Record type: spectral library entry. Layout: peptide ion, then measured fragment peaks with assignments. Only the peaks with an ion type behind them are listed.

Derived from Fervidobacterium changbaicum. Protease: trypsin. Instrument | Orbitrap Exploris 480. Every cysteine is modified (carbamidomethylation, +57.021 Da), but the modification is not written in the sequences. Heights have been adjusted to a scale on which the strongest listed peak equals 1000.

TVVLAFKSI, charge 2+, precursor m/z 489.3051
120.081 45 = imm. F
173.128 31 = a2+
201.124 258 = b2+
219.134 54 = y2+
282.181 339 = b3-H2O+
283.171 79 = y5++
300.192 229 = b3+
395.264 90 = b4-H2O+
413.272 22 = b4+
547.325 30 = y5-H2O+
565.335 1000 = y5+
660.404 32 = y6-H2O+
678.421 74 = y6+
P(correct): 0.90